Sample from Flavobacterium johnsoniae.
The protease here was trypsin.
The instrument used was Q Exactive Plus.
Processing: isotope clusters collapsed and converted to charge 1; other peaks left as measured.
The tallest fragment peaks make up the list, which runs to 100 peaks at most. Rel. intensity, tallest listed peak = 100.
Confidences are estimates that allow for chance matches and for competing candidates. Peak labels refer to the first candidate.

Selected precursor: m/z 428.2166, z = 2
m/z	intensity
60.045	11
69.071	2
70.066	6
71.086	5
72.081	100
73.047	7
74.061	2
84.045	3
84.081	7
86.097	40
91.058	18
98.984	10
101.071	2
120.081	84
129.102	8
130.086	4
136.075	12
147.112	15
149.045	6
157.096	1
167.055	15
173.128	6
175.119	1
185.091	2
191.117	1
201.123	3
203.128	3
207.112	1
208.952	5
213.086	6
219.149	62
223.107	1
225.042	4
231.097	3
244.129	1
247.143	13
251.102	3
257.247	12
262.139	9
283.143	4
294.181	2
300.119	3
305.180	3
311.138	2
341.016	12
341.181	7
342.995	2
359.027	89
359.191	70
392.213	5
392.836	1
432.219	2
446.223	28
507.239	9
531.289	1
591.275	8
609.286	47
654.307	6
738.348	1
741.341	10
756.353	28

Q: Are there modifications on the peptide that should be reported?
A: No reportable modification.

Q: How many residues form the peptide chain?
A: Residues: 7.

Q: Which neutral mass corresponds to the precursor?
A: The expression (m/z − 1.00728) × 2 evaluates to 854.419 Da.

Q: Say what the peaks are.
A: [(147.112, "y1 +K"), (262.139, "y2 +D"), (359.191, "y3 +P"), (446.223, "y4 +S"), (609.286, "y5 +Y"), (756.353, "y6 +F"), (247.143, "b2 +VF"), (129.102, "y1-H2O"), (130.086, "y1-NH3"), (244.129, "y2-H2O"), (341.181, "y3-H2O"), (591.275, "y5-H2O"), (738.348, "y6-H2O"), (219.149, "a2"), (157.096, "internal SP-CO"), (185.091, "internal SP"), (213.086, "internal PD"), (223.107, "internal YS-CO"), (251.102, "internal YS"), (283.143, "internal FY-CO"), (300.119, "internal SPD"), (311.138, "internal FY"), (60.045, "immonium S"), (70.066, "immonium P"), (72.081, "immonium V"), (84.081, "immonium K-NH3"), (120.081, "immonium F"), (136.075, "immonium Y")]

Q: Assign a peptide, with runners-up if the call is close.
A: VFYSPDK [0.99]

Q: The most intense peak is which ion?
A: Assignment for m/z 72.081: immonium V, i.e. the immonium ion of valine.

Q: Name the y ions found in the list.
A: y1, y2, y3, y4, y5 and y6.

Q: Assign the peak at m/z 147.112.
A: The peak at m/z 147.112 is y1: the last residue (K), charge 1+.